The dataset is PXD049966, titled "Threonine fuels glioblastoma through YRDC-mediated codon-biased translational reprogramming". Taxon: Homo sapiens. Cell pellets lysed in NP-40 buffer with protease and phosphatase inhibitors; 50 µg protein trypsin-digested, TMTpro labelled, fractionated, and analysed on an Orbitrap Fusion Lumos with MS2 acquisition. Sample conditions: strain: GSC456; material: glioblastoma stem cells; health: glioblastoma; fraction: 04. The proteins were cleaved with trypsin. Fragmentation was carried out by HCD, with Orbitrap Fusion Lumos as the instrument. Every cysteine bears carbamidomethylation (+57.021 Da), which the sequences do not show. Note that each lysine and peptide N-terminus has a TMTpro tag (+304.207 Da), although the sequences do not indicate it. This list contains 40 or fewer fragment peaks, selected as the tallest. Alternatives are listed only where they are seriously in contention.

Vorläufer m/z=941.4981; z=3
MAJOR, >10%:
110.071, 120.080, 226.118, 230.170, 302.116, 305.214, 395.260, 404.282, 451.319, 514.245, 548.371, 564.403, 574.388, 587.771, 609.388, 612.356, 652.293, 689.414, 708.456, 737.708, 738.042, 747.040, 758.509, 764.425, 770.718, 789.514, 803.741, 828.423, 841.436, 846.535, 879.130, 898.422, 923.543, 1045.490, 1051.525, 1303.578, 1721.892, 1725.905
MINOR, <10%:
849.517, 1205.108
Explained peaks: y1 +K at 451.32; y3 +GT at 609.39; y4 +V at 708.46; y6 +SQ at 923.54; b6 at 898.42; b7 +F at 1045.49; b9 +EE at 1303.58; imm(F) at 120.08; cleaved tag at 305.21
Candidate: GTSNM(ox)SFEELLELQSQVGTK (prob. 0.90)
Modifications: oxidation on M5 | Formula: C109[13C]14H202N26[15N]4O42S | Monoisotopic mass: 2821.4665 Da | Explained intensity: 29% | Order not fixed by the main ion series: G1-S6, L10-Q14, S15-Q16, G18-T19